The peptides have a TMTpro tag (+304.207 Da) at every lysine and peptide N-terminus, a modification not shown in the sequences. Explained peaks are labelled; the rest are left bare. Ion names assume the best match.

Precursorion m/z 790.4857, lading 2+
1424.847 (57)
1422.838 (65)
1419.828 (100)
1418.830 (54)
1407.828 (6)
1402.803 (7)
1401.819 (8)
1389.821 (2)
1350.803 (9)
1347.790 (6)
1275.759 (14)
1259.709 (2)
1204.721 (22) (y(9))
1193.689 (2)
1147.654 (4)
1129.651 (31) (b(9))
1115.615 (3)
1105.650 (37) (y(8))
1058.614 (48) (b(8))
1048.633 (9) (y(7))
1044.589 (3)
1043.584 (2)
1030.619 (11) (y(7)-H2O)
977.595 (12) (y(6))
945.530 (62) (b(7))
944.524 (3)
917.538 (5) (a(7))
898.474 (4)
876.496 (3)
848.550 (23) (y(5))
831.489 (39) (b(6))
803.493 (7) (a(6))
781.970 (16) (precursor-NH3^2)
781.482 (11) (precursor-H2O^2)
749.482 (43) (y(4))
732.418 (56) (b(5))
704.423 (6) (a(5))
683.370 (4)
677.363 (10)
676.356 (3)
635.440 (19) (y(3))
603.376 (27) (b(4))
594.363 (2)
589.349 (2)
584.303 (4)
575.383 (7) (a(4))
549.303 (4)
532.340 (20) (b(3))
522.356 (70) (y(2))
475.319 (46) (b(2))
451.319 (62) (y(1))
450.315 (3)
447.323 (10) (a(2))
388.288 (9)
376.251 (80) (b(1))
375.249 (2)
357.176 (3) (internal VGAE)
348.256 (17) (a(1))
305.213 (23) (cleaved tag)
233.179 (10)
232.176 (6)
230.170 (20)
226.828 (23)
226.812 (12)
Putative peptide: AVGAEVNIAK (prob. 99%)
Error: -1.4 ppm
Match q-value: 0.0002
Residues the ladder does not order: none

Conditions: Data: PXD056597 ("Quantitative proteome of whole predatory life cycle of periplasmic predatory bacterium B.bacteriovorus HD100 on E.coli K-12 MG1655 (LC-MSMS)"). The origin of the sample is Bdellovibrio bacteriovorus HD100. Sample details: strain: HD100 and K-12 MG1655; material: cell pellet; genotype: wild type; medium: Ca/HEPES buffer. Digestion of the proteins employed trypsin. Mass spectrometer: Orbitrap Fusion Lumos.